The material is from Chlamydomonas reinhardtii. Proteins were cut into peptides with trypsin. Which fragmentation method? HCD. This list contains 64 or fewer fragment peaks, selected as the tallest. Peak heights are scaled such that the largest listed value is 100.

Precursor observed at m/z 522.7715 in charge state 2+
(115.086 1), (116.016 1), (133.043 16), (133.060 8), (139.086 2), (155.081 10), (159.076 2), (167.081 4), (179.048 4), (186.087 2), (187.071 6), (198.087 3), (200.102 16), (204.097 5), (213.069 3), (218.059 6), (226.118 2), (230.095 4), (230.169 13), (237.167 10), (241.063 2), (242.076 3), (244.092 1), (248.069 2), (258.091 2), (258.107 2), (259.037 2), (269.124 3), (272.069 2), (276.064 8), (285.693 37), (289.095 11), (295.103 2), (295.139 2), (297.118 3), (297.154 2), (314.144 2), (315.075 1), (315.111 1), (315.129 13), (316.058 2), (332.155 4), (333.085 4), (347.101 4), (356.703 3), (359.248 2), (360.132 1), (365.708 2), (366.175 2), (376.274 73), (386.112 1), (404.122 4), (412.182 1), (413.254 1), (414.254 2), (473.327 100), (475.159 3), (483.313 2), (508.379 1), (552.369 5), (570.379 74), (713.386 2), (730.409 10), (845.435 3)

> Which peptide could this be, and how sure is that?
1. GAADC[Carbamidomethyl]PPK[TMT6plex]	0.98

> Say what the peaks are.
133.043 [imm. C(cam)]; 159.076 [int AD-CO]; 187.071 [int AD]; 200.102 [b3]; 230.095 [int C[Carbamidomethyl]P-CO]; 230.169 [intact tag]; 248.069 [int DC[Carbamidomethyl]-CO]; 258.091 [int C[Carbamidomethyl]P]; 258.107 [int AAD]; 276.064 [int DC[Carbamidomethyl]]; 297.118 [b4-H2O]; 315.129 [b4]; 347.101 [int ADC[Carbamidomethyl]]; 359.248 [y1-NH3]; 365.708 [y4++]; 376.274 [y1]; 473.327 [y2]; 475.159 [b5]; 552.369 [y3-H2O]; 570.379 [y3]; 713.386 [y4-NH3]; 730.409 [y4]; 845.435 [y5]

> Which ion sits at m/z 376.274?
The ion observed at m/z 376.274 is y1. It represents the last residue (K), charge 1+.